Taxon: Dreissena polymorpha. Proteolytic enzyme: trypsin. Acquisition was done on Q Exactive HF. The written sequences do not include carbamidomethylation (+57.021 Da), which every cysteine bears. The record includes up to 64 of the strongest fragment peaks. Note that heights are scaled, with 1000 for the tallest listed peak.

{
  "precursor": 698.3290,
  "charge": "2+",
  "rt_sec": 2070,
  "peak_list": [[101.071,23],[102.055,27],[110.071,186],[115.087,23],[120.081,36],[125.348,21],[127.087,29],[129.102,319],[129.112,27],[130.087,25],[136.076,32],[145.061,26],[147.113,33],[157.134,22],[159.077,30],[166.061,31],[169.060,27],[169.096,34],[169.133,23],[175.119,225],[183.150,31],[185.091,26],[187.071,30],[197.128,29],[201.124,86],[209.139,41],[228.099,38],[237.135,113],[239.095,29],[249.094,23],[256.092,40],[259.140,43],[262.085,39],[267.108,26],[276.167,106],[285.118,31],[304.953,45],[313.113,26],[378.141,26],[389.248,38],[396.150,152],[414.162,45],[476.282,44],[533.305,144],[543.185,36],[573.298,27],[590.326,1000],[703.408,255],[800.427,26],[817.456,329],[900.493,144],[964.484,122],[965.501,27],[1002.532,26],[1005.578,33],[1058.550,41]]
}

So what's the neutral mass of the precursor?
1394.643 Da. Working: subtract the proton mass 1.00728 from the m/z, then multiply by 2.

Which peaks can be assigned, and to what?
102.055 (a1), 129.112 (imm. R), 145.061 (int. GS), 159.077 (a2), 169.060 (b2-H2O), 175.119 (y1), 187.071 (b2), 201.124 (int. SL), 256.092 (b3-H2O), 259.140 (y2-NH3), 262.085 (int. M(ox)N), 276.167 (y2), 313.113 (b4-H2O), 389.248 (y3), 414.162 (b5-H2O), 476.282 (y4), 533.305 (y5), 573.298 (y6-NH3), 590.326 (y6), 703.408 (y7), 800.427 (y8-NH3), 817.456 (y8), 900.493 (y9-CH4SO), 964.484 (y9)

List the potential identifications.
EGSGTM(ox)NLGGSLTR (99%)

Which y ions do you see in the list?
y1, y2, y3, y4, y5, y6, y7, y8 and y9.